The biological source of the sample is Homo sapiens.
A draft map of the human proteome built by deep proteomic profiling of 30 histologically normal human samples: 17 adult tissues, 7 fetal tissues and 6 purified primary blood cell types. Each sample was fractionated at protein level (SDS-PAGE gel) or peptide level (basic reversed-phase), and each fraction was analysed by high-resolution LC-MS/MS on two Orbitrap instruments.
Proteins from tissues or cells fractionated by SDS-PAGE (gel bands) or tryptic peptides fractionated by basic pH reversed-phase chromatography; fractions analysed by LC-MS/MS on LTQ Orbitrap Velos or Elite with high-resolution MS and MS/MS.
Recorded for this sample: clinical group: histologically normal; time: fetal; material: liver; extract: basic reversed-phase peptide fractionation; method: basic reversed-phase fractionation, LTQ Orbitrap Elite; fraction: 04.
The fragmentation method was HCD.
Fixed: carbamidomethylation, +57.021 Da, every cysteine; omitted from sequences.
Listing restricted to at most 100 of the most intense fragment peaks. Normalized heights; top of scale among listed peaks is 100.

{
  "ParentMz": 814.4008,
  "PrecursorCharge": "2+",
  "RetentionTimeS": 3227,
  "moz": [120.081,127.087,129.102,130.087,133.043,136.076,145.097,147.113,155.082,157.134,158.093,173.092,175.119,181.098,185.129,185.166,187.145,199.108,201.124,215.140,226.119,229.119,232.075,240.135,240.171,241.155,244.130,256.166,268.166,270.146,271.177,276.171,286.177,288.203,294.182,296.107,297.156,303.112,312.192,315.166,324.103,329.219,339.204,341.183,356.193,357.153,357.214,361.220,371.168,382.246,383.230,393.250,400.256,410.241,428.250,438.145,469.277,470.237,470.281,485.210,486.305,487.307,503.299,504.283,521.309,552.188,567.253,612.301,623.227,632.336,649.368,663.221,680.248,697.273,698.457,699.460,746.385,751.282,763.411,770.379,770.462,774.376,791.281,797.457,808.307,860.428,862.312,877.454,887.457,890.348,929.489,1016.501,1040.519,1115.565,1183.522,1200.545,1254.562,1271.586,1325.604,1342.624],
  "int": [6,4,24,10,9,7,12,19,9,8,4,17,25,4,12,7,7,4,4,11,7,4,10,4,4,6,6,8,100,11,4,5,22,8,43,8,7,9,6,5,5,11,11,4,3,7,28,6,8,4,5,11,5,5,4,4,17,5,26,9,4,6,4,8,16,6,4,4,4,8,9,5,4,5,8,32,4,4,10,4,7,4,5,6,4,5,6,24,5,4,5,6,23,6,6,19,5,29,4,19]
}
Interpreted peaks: imm. F = 120.081 | y1-18 = 129.102 | y1-17 = 130.087 | imm. C(cam) = 133.043 | imm. Y = 136.076 | a2 = 145.097 | y1 = 147.113 | b2-18 = 155.082 | internal LA-28 = 157.134 | b2 = 173.092 | internal LA = 185.129 | internal TL-28 = 187.145 | internal TL = 215.140 | internal AC = 232.075 | internal LAA = 256.166 | b3-18 = 268.166 | y2-18 = 276.171 | b3 = 286.177 | y2 = 294.182 | internal CY-28 = 296.107 | internal AAC = 303.112 | internal CY = 324.103 | a4 = 329.219 | b4-18 = 339.204 | internal QQV = 356.193 | internal NNQ = 357.153 | b4 = 357.214 | internal NQQ = 371.168 | y3 = 393.250 | a5 = 400.256 | b5-18 = 410.241 | b5 = 428.250 | internal CYN = 438.145 | internal NQQV = 470.237 | internal NNQQ = 485.210 | y4-18 = 503.299 | y4-17 = 504.283 | y4 = 521.309 | internal CYNN = 552.188 | y5-17 = 632.336 | y5 = 649.368 | y6-17 = 746.385 | y6 = 763.411 | y7-17 = 860.428 | y7 = 877.454 | y8 = 1040.519 | y9-17 = 1183.522 | y9 = 1200.545 | y10-17 = 1254.562 | y10 = 1271.586 | y11-17 = 1325.604 | y11 = 1342.624
Putative peptide: ATLAACYNNQQVFK, 99%
Theoretical neutral mass: 1626.7824 Da
Taxon: Homo sapiens
Observed mass: 1626.787 Da
Order not fixed by the main ion series: A1-T2